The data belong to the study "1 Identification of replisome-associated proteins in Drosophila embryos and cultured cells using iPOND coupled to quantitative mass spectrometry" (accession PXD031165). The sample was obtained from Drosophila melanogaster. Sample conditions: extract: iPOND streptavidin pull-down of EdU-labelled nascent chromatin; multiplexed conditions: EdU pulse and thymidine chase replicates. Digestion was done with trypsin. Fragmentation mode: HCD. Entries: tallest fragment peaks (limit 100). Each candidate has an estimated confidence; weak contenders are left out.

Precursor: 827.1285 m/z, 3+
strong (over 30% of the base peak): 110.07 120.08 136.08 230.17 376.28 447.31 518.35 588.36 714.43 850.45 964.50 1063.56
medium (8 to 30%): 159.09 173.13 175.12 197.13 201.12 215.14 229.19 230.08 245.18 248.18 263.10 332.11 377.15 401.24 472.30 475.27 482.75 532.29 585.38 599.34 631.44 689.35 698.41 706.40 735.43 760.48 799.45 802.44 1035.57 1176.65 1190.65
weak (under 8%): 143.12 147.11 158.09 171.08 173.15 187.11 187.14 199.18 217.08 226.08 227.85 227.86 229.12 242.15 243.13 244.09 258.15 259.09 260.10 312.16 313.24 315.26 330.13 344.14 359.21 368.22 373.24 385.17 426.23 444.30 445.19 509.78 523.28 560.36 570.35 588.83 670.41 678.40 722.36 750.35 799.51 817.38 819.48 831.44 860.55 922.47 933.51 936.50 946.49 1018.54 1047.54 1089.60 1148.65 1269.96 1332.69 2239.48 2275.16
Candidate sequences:
* (+229.16)-SGTIFDNVLITDDVELAAK(+229.16) [confident]
Molecular formula: C105[13C]8H185N23[15N]2O36; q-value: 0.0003; Protein: Calreticulin (Calr, P29413); Protein positions: 323-341; Precursor neutral mass: 2478.364 Da; Order not shown by the fragments: S1-T3, D12-V14
Labelled peaks:
| m/z | ion |
|---|---|
| 120.08 | immonium F |
| 187.14 | internal TI-CO |
| 197.13 | internal TI-H2O |
| 201.12 | internal VE-CO |
| 215.14 | internal TI |
| 217.08 | internal TD |
| 229.12 | internal VE |
| 230.08 | internal DN |
| 230.17 | cleaved tag |
| 243.13 | internal EL |
| 263.10 | internal FD |
| 330.13 | internal DDV |
| 332.11 | internal TDD |
| 344.14 | internal DVE |
| 376.28 | y1 |
| 377.15 | internal FDN |
| 445.19 | internal ITDD |
| 447.31 | y2 |
| 475.27 | b3 |
| 518.35 | y3 |
| 560.36 | a4 |
| 570.35 | b4-H2O |
| 588.36 | b4 |
| 631.44 | y4 |
| 735.43 | b5 |
| 760.48 | y5 |
| 850.45 | b6 |
| 936.50 | a7 |
| 946.49 | b7-H2O |
| 964.50 | b7 |
| 1035.57 | a8 |
| 1063.56 | b8 |
| 1089.60 | y8 |
| 1148.65 | a9 |
| 1176.65 | b9 |
| 1190.65 | y9 |